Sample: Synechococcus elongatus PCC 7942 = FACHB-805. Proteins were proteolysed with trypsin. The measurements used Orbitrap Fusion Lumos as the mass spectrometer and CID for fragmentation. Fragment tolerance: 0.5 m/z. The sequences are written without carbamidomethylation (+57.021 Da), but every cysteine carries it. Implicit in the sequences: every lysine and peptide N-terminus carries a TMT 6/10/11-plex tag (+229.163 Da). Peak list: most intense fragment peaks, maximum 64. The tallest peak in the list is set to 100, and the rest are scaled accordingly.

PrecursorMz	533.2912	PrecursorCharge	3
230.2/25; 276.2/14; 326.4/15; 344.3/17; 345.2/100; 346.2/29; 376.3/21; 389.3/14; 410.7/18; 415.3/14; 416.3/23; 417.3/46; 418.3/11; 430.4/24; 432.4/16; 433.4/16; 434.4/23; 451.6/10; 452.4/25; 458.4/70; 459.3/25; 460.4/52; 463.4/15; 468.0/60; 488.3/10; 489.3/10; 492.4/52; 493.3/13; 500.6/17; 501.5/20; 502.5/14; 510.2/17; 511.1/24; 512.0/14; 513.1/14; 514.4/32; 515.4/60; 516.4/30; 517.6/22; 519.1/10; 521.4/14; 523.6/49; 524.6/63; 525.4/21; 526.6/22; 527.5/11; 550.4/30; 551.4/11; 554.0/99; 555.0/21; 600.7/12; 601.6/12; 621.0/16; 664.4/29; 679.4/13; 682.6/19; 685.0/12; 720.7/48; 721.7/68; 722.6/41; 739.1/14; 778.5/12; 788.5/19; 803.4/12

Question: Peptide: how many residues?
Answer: 10 residues long.

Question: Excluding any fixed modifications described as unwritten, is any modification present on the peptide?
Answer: No, none.

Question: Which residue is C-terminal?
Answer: Lysine, K.

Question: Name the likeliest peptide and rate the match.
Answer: FDGDRVESSK
Conf.: 99%

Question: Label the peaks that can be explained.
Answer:
- 376.3: y1
- 410.7: b5^2
- 460.4: b6^2
- 463.4: y2
- 468.0: y6^2
- 492.4: b2
- 493.3: b2 M+1
- 521.4: a3
- 550.4: y3
- 551.4: y3 M+1
- 554.0: y8^2
- 664.4: b4
- 679.4: y4
- 778.5: y5

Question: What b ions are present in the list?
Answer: b2, b4, b5 and b6.

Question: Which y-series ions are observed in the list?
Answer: y1, y2, y3, y4, y5, y6 and y8.

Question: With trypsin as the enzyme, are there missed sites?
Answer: The sequence shows 1: after R5.